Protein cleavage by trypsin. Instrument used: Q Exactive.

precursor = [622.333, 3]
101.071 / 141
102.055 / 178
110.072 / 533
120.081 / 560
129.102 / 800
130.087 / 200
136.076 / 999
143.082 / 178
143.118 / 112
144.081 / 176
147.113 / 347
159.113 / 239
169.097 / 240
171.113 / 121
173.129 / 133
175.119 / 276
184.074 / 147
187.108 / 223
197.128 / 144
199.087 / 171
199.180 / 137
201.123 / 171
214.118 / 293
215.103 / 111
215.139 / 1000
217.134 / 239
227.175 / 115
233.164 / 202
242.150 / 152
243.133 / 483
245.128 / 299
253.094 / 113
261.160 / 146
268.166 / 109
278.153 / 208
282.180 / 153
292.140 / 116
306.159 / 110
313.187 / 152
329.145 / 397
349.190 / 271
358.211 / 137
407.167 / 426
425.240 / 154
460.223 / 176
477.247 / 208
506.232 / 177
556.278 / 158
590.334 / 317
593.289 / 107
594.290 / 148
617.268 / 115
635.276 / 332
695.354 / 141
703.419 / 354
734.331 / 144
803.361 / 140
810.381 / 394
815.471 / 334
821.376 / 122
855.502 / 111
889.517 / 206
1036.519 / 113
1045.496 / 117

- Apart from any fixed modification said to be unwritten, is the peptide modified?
  No reportable modification.

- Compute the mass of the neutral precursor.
  (m/z − 1.00728) × 3 = 1863.977 Da.

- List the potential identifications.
  IEPGHDVEVSVLLQAMK
Estimated confidence: confident, 99%
Lower-ranked matches: -

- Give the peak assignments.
  immonium Q = 101.071, immonium E = 102.055, immonium H = 110.072, y1-H2O = 129.102, y1-NH3 = 130.087, y1 = 147.113, a2 = 215.139, b2 = 243.133, y2 = 278.153, internal-PGH = 292.140, internal-LQA = 313.187, y3 = 349.190, internal-PGHD = 407.167, y4-NH3 = 460.223, y4 = 477.247, internal-PGHDV = 506.232, y5 = 590.334, internal-PGHDVE = 635.276, y6 = 703.419, y8 = 889.517, b10-H2O = 1045.496

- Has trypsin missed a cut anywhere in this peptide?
  No.

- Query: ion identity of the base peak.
  You are looking at a2 at m/z 215.139, which corresponds to the first 2 residues (IE), charge 1+, minus CO.

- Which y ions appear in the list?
  y1, y2, y3, y4, y5, y6 and y8.